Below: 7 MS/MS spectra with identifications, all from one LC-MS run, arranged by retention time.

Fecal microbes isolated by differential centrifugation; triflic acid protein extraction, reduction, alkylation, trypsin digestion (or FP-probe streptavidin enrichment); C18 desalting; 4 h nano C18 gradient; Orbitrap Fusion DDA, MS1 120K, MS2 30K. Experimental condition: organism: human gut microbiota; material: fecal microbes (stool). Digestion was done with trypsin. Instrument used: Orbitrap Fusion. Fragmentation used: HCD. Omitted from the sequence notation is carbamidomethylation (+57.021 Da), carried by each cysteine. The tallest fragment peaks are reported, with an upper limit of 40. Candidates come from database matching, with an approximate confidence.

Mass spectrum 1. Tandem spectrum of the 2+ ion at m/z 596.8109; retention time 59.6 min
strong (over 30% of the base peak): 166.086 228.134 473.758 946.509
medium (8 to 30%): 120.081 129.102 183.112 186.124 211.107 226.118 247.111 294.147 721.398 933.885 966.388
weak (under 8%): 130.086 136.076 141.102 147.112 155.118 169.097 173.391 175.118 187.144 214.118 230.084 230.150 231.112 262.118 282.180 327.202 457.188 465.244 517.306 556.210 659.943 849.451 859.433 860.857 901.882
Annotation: 175.12 y1, 517.31 y5, 721.40 y7, 849.45 y8, 946.51 y9, 473.76 y9++, 247.11 b2, 465.24 y9-NH3++, 183.11 b2-CH4SO, 226.12 PQ internal, 262.12 GFG internal, 120.08 imm. F
Likeliest peptide: VM[Oxidation]PQGFGATIR 99%
Stretches of unproven order: V1-M2, G5-F6, G7-I10

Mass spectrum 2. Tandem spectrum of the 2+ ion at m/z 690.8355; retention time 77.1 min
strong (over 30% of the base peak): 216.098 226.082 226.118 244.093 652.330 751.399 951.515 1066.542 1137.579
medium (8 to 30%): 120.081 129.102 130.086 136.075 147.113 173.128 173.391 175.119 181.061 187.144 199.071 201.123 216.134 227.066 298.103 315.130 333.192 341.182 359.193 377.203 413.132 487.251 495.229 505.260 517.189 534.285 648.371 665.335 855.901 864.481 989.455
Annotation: 147.11 y1, 377.20 y3, 505.26 y4, 652.33 y5, 751.40 y6, 864.48 y7, 951.52 y8, 1066.54 y9, 1137.58 y10, 244.09 b2, 315.13 b3, 517.19 b5, 129.10 y1-H2O, 130.09 y1-NH3, 359.19 y3-H2O, 487.25 y4-H2O, 226.08 b2-H2O, 227.07 b2-NH3, 298.10 b3-NH3, 413.13 b4-NH3, 216.10 a2, 173.13 SI-CO internal, 201.12 SI internal, 120.08 imm. F
Likeliest peptide: NEADSIVFQTEK 99%
Stretches of unproven order: N1-E2, T10-E11

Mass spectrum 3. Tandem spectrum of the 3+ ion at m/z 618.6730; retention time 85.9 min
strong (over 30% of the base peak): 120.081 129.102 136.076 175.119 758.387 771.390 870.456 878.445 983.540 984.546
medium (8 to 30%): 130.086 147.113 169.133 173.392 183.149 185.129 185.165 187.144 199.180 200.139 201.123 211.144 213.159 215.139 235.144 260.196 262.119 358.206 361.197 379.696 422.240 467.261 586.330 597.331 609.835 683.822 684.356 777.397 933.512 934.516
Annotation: 175.12 y1, 361.20 y2, 597.33 y4, 684.36 y5, 771.39 y6, 870.46 y7, 983.54 y8, 758.39 b7, 379.70 b7++, 984.55 b9
Likeliest peptide: KPIASM[Oxidation]NLLVSSHVWR 99%
Stretches of unproven order: K1-N7, H13-V14

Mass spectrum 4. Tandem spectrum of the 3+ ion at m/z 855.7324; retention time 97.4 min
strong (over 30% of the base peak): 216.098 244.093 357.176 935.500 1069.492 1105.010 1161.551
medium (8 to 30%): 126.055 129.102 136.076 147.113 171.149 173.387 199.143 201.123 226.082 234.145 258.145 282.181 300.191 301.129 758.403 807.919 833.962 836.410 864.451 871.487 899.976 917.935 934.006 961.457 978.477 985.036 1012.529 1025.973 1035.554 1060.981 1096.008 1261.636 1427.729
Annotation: 147.11 y1, 1012.53 y9, 1427.73 y13, 836.41 y15++, 917.94 y16++, 961.46 y17++, 1025.97 y18++, 1069.49 y19++, 1105.01 y20++, 1161.55 y21++, 244.09 b2, 357.18 b3, 129.10 y1-H2O, 258.15 y2-NH3, 1060.98 y19-NH3++, 1096.01 y20-H2O++, 226.08 b2-H2O, 216.10 a2, 136.08 imm. Y
Likeliest peptide: NEIASESYDEATDKYTSTTALQK 90%
Stretches of unproven order: N1-E2, D9-E10, A11-K14, Y15-Q22

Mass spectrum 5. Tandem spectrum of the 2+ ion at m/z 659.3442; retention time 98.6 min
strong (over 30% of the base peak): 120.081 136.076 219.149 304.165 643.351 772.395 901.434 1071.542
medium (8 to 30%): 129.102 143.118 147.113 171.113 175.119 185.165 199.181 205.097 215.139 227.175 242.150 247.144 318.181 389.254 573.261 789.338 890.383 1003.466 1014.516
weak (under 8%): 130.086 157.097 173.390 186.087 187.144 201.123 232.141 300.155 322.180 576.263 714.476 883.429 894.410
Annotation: 175.12 y1, 643.35 y6, 322.18 y6++, 901.43 y8, 1014.52 y9, 1071.54 y10, 247.14 b2, 304.17 b3, 883.43 y8-H2O, 219.15 a2, 143.12 GL-CO internal, 171.11 GL internal, 201.12 VT internal, 205.10 FG internal, 300.16 GLE internal, 318.18 FGL internal, 120.08 imm. F
Likeliest peptide: VFGLEEPGNVTR 99%
Stretches of unproven order: V1-F2, P7-T11

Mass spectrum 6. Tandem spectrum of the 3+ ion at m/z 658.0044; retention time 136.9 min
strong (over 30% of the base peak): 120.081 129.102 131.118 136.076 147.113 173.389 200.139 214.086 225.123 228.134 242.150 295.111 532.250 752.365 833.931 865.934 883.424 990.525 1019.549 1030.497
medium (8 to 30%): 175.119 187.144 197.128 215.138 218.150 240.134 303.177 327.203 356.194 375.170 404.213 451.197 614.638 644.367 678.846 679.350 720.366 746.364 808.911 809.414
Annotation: 147.11 y1, 218.15 y2, 404.21 y4, 746.36 y7, 883.42 y8, 1030.50 y9, 678.85 y12++, 752.37 y13++, 808.91 y14++, 865.93 y15++, 242.15 b2, 356.19 b3, 129.10 y1-H2O, 200.14 y2-H2O, 720.37 y13-CH4SO++, 833.93 y15-CH4SO++, 225.12 b2-NH3, 327.20 VNI internal, 375.17 NIM[Oxidation] internal, 120.08 imm. F, 679.35 y12++ isotope, 809.41 y14++ isotope
Likeliest peptide: LQNIM[Oxidation]VNIFHNLDDAAK 99%
Stretches of unproven order: L1-Q2, V6-I8, N11-D13, D14-A15

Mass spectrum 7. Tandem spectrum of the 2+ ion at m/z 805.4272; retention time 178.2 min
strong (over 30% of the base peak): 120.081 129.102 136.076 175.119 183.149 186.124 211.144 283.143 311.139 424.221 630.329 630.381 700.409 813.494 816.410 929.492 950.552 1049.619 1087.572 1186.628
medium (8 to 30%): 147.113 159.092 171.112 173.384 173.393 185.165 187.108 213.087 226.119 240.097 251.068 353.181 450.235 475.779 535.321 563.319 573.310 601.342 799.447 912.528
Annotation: 175.12 y1, 573.31 y7, 630.33 y8, 816.41 y9, 929.49 y10, 1087.57 y12, 1186.63 y13, 311.14 b2, 424.22 b3, 283.14 a2, 187.11 VS internal, 120.08 imm. F, 136.08 imm. Y, 159.09 imm. W
Likeliest peptide: YFIVSAIWGAGGGGVR 99%
Stretches of unproven order: Y1-F2, S5-A6, A10-V15